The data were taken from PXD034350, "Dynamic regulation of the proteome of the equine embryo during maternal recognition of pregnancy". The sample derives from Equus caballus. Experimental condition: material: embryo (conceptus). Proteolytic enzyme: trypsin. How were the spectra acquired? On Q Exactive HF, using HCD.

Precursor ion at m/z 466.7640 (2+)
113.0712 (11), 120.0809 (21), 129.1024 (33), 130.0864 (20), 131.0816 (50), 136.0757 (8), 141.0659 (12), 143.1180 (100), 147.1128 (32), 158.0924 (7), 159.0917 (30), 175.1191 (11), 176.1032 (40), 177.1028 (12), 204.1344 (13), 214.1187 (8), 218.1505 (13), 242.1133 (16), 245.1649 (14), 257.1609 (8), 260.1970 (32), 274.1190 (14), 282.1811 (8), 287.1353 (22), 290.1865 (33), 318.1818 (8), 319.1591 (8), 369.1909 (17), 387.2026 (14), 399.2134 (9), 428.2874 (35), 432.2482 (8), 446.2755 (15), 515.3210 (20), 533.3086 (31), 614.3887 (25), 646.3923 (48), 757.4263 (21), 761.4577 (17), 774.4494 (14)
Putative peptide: (cam)-TQLSWLK [highly likely]
Chemical formula: C43H69N11O12
Bonds covered: 6 of 6
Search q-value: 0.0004
Source protein: Tartrate-resistant acid phosphatase type 5 (ACP5, F6WFF6)
Location: 183-189
Order not fixed by the main ion series: none
Fragment matches: [(131.08, "a1"), (646.39, "y5"), (129.10, "y1-H2O"), (147.11, "y1"), (260.20, "y2"), (533.31, "y4"), (159.09, "immonium W"), (287.14, "b2"), (757.43, "y6-NH3"), (130.09, "y1-NH3"), (369.19, "int(LSW-H2O)"), (446.28, "y3"), (774.45, "y6"), (387.20, "int(LSW)")]